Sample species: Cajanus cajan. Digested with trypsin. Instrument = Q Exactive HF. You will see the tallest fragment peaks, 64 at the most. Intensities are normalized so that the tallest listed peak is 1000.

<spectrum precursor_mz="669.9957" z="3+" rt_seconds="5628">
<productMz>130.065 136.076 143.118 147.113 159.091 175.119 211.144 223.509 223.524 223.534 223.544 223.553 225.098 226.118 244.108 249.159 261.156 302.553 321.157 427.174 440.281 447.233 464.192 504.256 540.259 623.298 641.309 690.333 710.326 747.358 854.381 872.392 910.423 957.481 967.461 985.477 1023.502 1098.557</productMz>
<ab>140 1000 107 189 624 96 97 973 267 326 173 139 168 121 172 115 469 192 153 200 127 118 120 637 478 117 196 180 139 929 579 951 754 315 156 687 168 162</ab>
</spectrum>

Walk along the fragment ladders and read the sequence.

The 3+ precursor at m/z 669.9957 corresponds to a neutral mass of 2006.965 Da.

y series | from C-terminus | start H2O + H+ (19.018):
y1 147.113: +128.095 = K
y2 261.156: +114.043 = N
y3 447.233: +186.077 = W
y4 504.256: +57.023 = G
y5 690.333: +186.077 = W
y6 747.358: +57.025 = G
y7 910.423: +163.065 = Y
y8 1023.502: +113.079 = L/I
Delta mass, final y ion to intact peptide (MH+): 984.47 = a stretch of undetermined residues

From the N-terminus, the b series, with one proton (1.007) as its origin:
b2 225.098: +224.091 = a gap that fits H + S (order open)
b4 427.174: +202.076 = a gap that fits A + M, or D + S, or T + T (order open)
b5 540.259: +113.085 = L/I
b6 641.309: +101.050 = T
b(n) 872.392: +231.083 = a gap that fits A + C(+57.02) (order open)
b(n) 985.477: +113.085 = L/I
b(n) 1098.557: +113.080 = L/I

These singly charged ions give only part of the sequence: [gap 224.091][gap 202.076]LT[gap 231.083]LLYGWGWNK. L is written for L/I.

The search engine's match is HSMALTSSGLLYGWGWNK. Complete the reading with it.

224.091: HS, 224.091 by calculation
202.076: MA, 202.078 by calculation
231.083: SSG, 231.086 by calculation
The whole peptide comes to 2006.967 Da, against 2006.965 measured.

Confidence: 0.99
Annotation: y1 (147.11), y2 (261.16), y3 (447.23), y4 (504.26), y5 (690.33), y6 (747.36), y7 (910.42), y8 (1023.50), b2 (225.10), b4 (427.17), b5 (540.26), b6 (641.31), b6(2+) (321.16), b9 (872.39), b10 (985.48), b11 (1098.56), b6-H2O (623.30), b7-H2O (710.33), b9-H2O (854.38), b10-H2O (967.46), a10 (957.48), int. GW (244.11), int. YGWG (464.19), immonium Y (136.08), immonium W (159.09)